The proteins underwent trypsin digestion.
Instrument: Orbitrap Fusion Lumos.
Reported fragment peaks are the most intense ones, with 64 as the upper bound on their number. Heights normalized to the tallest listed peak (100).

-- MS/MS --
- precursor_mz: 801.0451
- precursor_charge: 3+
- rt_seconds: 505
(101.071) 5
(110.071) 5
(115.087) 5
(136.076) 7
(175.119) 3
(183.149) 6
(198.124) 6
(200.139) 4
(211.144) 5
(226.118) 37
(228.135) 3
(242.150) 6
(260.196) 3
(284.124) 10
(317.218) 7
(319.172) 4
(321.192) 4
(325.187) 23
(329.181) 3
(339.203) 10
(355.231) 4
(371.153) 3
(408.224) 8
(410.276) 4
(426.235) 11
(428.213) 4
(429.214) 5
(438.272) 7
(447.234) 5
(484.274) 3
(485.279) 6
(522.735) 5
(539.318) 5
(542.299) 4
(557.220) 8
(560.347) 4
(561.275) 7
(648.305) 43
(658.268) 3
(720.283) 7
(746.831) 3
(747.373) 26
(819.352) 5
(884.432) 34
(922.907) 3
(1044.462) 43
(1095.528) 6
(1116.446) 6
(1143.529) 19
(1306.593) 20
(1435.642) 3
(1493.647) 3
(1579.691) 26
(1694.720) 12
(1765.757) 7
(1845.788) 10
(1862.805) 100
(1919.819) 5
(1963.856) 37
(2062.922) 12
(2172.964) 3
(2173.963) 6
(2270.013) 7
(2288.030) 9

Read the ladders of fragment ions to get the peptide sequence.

Given a precursor m/z of 801.0451 and a charge of 3+, the neutral mass equals 2400.113 Da.

y series, reading in from the C-terminus, initial value water plus a proton (19.018):
y1 175.119: +156.101 = R
y3 319.172: +144.053 = a gap consistent with G + S
y? 447.234: +128.062 = a gap consistent with Q, or A + G
y? 561.275: +114.041 = N
y? 648.305: +87.030 = S
y? 747.373: +99.068 = V
y? 884.432: +137.059 = H
y? 1044.462: +160.030 = C(+57.02)
y? 1143.529: +99.067 = V
y? 1306.593: +163.064 = Y
y? 1435.642: +129.049 = E
y? 1579.691: +144.049 = a gap consistent with G + S
y? 1694.720: +115.029 = D
y? 1765.757: +71.037 = A
y? 1862.805: +97.048 = P
y? 1963.856: +101.051 = T
y? 2062.922: +99.066 = V
y? 2288.030: +225.108 = a gap consistent with P + Q
From the end of the y ladder to the whole peptide (MH+): 113.09 = L/I

In the b series, reading runs from the N-terminus and begins at a proton (1.007):
b2 211.144: +210.137 = a gap consistent with L/I + P
b3 339.203: +128.059 = Q
b4 438.272: +99.069 = V
b5 539.318: +101.046 = T
b? 1095.528: +556.210 = an unresolved gap

Joining the ladders at b 211.144 and y 2288.030: 97.05 = P

Reading, N- to C-terminus: LPQVTPAD<gap 144.049>EYVC[Carbamidomethyl]HVSN<gap 128.062><gap 144.053>R (unresolved stretches are given as masses). L stands for leucine or isoleucine, which have the same mass.

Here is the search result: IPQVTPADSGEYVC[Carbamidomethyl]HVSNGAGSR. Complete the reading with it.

- SG: calculated 144.053, observed 144.049
- GA: calculated 128.059, observed 128.062
- GS: calculated 144.053, observed 144.053
Calculated mass 2400.113 Da; observed 2400.113 Da.

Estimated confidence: 99%
Interpreted peaks:
175.119 y1
319.172 y3
447.234 y5
561.275 y6
648.305 y7
747.373 y8
884.432 y9
1044.462 y10
522.735 y10²⁺
1143.529 y11
1306.593 y12
1435.642 y13
746.831 y14²⁺
1579.691 y15
1694.720 y16
1765.757 y17
1862.805 y18
1963.856 y19
2062.922 y20
2288.030 y22
211.144 b2
339.203 b3
438.272 b4
539.318 b5
1095.528 b11
1845.788 y18-NH3
922.907 y18-H2O²⁺
2172.964 y21-H2O
2173.963 y21-NH3
2270.013 y22-H2O
321.192 b3-H2O
183.149 a2
410.276 a4
198.124 internal PQ-CO
200.139 internal QV-CO
226.118 internal PQ
228.135 internal QV
284.124 internal PAD
325.187 internal PQV
329.181 internal QVT
371.153 internal PADS
426.235 internal PQVT
557.220 internal PADSGE
101.071 imm Q
110.071 imm H
136.076 imm Y